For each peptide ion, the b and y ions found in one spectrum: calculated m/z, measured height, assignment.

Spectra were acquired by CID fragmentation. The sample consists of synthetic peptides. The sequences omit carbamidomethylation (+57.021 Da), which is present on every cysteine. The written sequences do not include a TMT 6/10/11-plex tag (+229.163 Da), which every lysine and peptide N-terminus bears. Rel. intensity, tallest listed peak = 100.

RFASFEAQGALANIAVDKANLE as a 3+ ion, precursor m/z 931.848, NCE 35
386.271 = 1 (b1)
484.264 = 4 (b6^2)
519.782 = 2 (b7^2)
544.811 = 1 (y8^2)
583.811 = 7 (b8^2)
604.377 = 2 (b3)
612.322 = 15 (b9^2)
647.841 = 33 (b10^2)
658.375 = 2 (y10^2)
691.409 = 1 (b4)
704.383 = 37 (b11^2)
739.901 = 40 (b12^2)
785.954 = 2 (y13^2)
796.923 = 100 (b13^2)
803.482 = 17 (y5)
838.477 = 2 (b5)
853.465 = 85 (b14^2)
888.983 = 64 (b15^2)
918.509 = 12 (y6)
938.518 = 5 (b16^2)
967.520 = 5 (b6)
996.031 = 26 (b17^2)
1017.578 = 21 (y7)
1038.557 = 4 (b7)
1088.615 = 46 (y8)
1166.616 = 5 (b8)
1174.660 = 13 (b18^2)
1201.699 = 9 (y9)
1210.179 = 14 (b19^2)
1223.637 = 2 (b9)
1267.200 = 3 (b20^2)
1294.674 = 5 (b10)
1315.742 = 12 (y10)
1386.779 = 6 (y11)
1407.758 = 4 (b11)
1478.795 = 4 (b12)
1499.863 = 2 (y12)
1592.838 = 2 (b13)
1705.922 = 2 (b14)

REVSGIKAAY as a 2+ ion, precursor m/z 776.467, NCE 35
386.271 = 13 (b1)
515.314 = 8 (b2)
614.382 = 50 (b3)
650.411 = 57 (b8^2)
681.413 = 18 (y4)
685.930 = 100 (b9^2)
701.414 = 5 (b4)
758.436 = 29 (b5)
794.497 = 3 (y5)
851.519 = 10 (y6)
871.520 = 12 (b6)
938.551 = 12 (y7)
1037.619 = 17 (y8)
1166.662 = 23 (y9)

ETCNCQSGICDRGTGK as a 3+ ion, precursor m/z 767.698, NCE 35
359.213 = 20 (b1)
374.237 = 80 (y5^2)
376.276 = 9 (y1)
431.751 = 5 (y6^2)
433.297 = 16 (y2)
460.260 = 11 (b2)
534.345 = 11 (y3)
568.308 = 5 (y8^2)
591.366 = 52 (y4)
596.819 = 20 (y9^2)
620.291 = 12 (b3)
704.364 = 11 (y11^2)
734.334 = 23 (b4)
747.467 = 34 (y5)
784.380 = 14 (y12^2)
841.401 = 23 (y13^2)
855.863 = 27 (b12^2)
862.494 = 2 (y6)
884.374 = 4 (b13^2)
894.365 = 12 (b5)
921.416 = 16 (y14^2)
934.898 = 5 (b14^2)
963.409 = 25 (b15^2)
971.940 = 100 (y15^2)
1022.525 = 21 (y7)
1109.455 = 9 (b7)
1166.477 = 14 (b8)
1192.631 = 4 (y9)
1279.663 = 16 (y10)
1439.591 = 2 (b10)
1554.618 = 25 (b11)

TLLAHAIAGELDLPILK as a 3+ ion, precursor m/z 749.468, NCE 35
331.218 = 1 (b1)
350.252 = 3 (y4^2)
376.276 = 28 (y1)
383.245 = 8 (b5^2)
406.794 = 1 (y5^2)
418.763 = 17 (b6^2)
444.302 = 2 (b2)
475.305 = 16 (b7^2)
489.360 = 12 (y2)
510.824 = 15 (b8^2)
520.849 = 2 (y7^2)
539.335 = 7 (b9^2)
557.386 = 7 (b3)
585.371 = 2 (y8^2)
602.444 = 10 (y3)
603.856 = 25 (b10^2)
613.882 = 5 (y9^2)
628.423 = 8 (b4)
649.400 = 3 (y10^2)
660.398 = 24 (b11^2)
699.497 = 100 (y4)
705.942 = 13 (y11^2)
717.911 = 81 (b12^2)
765.482 = 5 (b5)
774.453 = 54 (b13^2)
809.990 = 2 (y13^2)
812.581 = 13 (y5)
822.980 = 6 (b14^2)
836.519 = 7 (b6)
845.509 = 3 (y14^2)
879.522 = 10 (b15^2)
902.051 = 2 (y15^2)
927.608 = 17 (y6)
936.064 = 17 (b16^2)
949.603 = 6 (b7)
958.593 = 2 (y16^2)
1020.640 = 3 (b8)
1040.692 = 6 (y7)
1169.734 = 1 (y8)
1226.756 = 5 (y9)
1297.793 = 4 (y10)
1410.877 = 1 (y11)
1547.899 = 3 (b13)

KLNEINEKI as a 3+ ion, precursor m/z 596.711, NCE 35
294.218 = 15 (b1^2)
350.760 = 13 (b2^2)
407.781 = 43 (b3^2)
423.268 = 2 (y5^2)
472.302 = 100 (b4^2)
487.790 = 6 (y6^2)
489.360 = 40 (y2)
528.845 = 38 (b5^2)
544.811 = 8 (y7^2)
585.866 = 38 (b6^2)
601.353 = 4 (y8^2)
618.402 = 17 (y3)
650.387 = 34 (b7^2)
700.512 = 6 (b2)
732.445 = 57 (y4)
814.555 = 6 (b3)
845.529 = 28 (y5)
943.598 = 8 (b4)
974.572 = 8 (y6)
1056.682 = 6 (b5)
1088.615 = 8 (y7)
1170.725 = 4 (b6)
1201.699 = 4 (y8)
1299.767 = 4 (b7)